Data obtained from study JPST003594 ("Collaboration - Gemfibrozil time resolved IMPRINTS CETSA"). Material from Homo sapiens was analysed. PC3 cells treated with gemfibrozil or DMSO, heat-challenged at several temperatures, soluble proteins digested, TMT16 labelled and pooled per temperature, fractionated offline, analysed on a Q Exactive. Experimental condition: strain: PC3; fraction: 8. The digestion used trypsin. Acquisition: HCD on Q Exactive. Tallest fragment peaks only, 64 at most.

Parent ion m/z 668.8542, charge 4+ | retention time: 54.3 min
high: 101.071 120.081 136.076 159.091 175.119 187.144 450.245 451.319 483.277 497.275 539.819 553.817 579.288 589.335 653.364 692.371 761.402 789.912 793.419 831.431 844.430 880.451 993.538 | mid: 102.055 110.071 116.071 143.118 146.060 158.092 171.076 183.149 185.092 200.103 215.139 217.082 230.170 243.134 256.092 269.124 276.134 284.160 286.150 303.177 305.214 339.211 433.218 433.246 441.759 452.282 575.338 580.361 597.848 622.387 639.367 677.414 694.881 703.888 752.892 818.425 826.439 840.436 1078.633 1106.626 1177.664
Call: (+304.21)-RFEQQLAQTDGTLSTLEFQR
Confidence in the match: confident
Alternative assignments: -
PTMs: a TMTpro tag on the N-terminus
Chemical formula: C110[13C]7H187N31[15N]2O38
Intensity explained: 71%
Backbone bonds with an ion: 16 of 19
Source protein: Charged multivesicular body protein 4a (CHMP4A, Q9BY43)
Organism: Homo sapiens
Matched peaks:
imm. Q: 101.071
imm. E: 102.055
imm. F: 120.081
y1-NH3: 158.092
y1: 175.119
int TL-CO: 187.144
int AQ: 200.103
int TL: 215.139
int TD: 217.082
int LE: 243.134
int FQ: 276.134
y2-NH3: 286.150
y2: 303.177
cleaved tag: 305.214
y3-NH3: 433.218
b4(2+): 433.246
y3: 450.245
b5(2+): 497.275
b6(2+): 553.817
y4: 579.288
b7(2+): 589.335
b8(2+): 653.364
y5: 692.371
b9-H2O(2+): 694.881
b9(2+): 703.888
b10-NH3(2+): 752.892
b10(2+): 761.402
b11(2+): 789.912
y6: 793.419
b12-H2O(2+): 831.431
b12(2+): 840.436
y7: 880.451
b5: 993.538
a6: 1078.633
b6: 1106.626
b7: 1177.664